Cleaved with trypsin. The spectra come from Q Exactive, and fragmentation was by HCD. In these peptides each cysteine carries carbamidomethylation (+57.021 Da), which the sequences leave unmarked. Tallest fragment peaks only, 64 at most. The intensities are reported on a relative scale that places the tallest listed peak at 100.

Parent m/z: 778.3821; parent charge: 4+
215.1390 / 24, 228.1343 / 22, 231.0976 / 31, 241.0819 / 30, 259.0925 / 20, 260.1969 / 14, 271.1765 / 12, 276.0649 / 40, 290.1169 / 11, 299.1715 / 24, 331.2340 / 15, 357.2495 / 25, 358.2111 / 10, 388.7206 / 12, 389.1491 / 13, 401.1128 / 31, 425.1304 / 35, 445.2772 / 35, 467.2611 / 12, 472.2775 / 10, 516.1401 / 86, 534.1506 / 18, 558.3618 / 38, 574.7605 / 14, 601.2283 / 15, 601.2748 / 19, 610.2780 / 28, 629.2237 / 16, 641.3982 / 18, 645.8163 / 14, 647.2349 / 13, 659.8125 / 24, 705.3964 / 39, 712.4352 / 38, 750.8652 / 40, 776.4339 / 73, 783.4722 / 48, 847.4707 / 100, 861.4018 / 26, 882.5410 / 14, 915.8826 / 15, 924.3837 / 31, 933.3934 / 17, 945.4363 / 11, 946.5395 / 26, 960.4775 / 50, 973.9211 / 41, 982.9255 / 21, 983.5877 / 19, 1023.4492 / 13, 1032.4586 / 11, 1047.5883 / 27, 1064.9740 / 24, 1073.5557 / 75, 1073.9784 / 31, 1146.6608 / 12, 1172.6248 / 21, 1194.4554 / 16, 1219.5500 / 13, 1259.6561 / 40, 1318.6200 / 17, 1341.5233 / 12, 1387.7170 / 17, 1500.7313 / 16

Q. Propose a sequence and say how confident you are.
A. EECDIPIFHDDQHGTAVVTVAAM(ox)INALK
Posterior probability: 99%
Lower-ranked matches: none found

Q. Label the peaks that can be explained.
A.
y2: 260.1969
y3: 331.2340
y4: 445.2772
y5: 558.3618
y6: 705.3964
y7: 776.4339
y7^2: 388.7206
y8: 847.4707
y9: 946.5395
y10: 1047.5883
y11: 1146.6608
b2: 259.0925
b4: 534.1506
b5: 647.2349
b16^2: 933.3934
b17^2: 982.9255
b18^2: 1032.4586
y6-64: 641.3982
y7-64: 712.4352
y8-64: 783.4722
y9-64: 882.5410
y10-64: 983.5877
b2-18: 241.0819
b3-18: 401.1128
b4-18: 516.1401
b5-18: 629.2237
b16-18^2: 924.3837
b17-18^2: 973.9211
b18-18^2: 1023.4492
b19-18^2: 1073.9784
a2: 231.0976
internal-IN: 228.1343
internal-CD: 276.0649
internal-AAM(ox): 290.1169
internal-INA: 299.1715
internal-PIF: 358.2111
internal-CDI: 389.1491

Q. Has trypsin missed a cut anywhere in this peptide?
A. No missed sites.

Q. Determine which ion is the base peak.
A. m/z: 847.4707 | Ion: y8 | Description: the last 8 residues (AAMINALK), charge 1+

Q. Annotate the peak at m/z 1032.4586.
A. The signal at m/z 1032.4586 is annotated b18^2: the first 18 residues (EECDIPIFHDDQHGTAVV), charge 2+.

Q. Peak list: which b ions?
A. b2, b4, b5, b16, b17 and b18.